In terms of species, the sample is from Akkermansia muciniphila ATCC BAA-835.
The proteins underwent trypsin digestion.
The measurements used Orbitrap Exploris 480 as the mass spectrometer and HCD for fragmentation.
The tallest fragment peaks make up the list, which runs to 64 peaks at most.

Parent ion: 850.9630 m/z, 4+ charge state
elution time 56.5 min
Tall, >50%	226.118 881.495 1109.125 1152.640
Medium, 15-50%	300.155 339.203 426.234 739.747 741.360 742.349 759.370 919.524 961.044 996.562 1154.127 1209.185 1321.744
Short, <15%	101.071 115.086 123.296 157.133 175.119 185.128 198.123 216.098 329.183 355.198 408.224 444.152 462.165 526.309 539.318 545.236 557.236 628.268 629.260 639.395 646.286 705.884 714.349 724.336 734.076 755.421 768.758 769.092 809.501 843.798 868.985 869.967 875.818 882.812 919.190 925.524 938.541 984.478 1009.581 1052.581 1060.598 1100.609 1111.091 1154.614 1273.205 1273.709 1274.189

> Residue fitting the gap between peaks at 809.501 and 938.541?
The spacing comes out at 129.040. That corresponds to glutamate (E), residue mass 129.043.

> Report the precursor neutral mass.
With 1.00728 as the proton mass, (m/z − 1.00728) × 4 = 3399.823 Da.

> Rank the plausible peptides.
LADMNTLPQISPQAALNLVRNMAEGLLTLHR (confident, 99%)

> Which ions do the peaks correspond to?
101.071,immonium Q
157.133,a2
175.119,y1
185.128,b2
198.123,int(PQ-CO)
216.098,int(NT)
226.118,int(PQ)
300.155,b3
329.183,int(NTL)
339.203,int(LPQ)
426.234,int(NTLP)
462.165,int(DMNT)
526.309,y4
545.236,b5
628.268,b6-H2O
629.260,b6-NH3
639.395,y5
646.286,b6
705.884,y12²⁺
739.747,y20³⁺
741.360,b7-H2O
742.349,b7-NH3
755.421,y13²⁺
759.370,b7
768.758,y21³⁺
769.092,y21³⁺ iso1
809.501,y7
868.985,y15²⁺
881.495,y24³⁺
919.190,y25³⁺
919.524,y25³⁺ iso1
925.524,y16²⁺
938.541,y8
961.044,y17²⁺
984.478,b9
996.562,y18²⁺
1009.581,y9
1060.598,y19²⁺
1100.609,y20-NH3²⁺
1109.125,y20²⁺
1152.640,y21²⁺
1209.185,y22²⁺
1273.205,y23²⁺
1273.709,y23²⁺ iso1
1321.744,y24²⁺

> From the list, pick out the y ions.
y1, y4, y5, y7, y8, y9, y12, y13, y15, y16, y17, y18, y19, y20, y21, y22, y23, y24 and y25.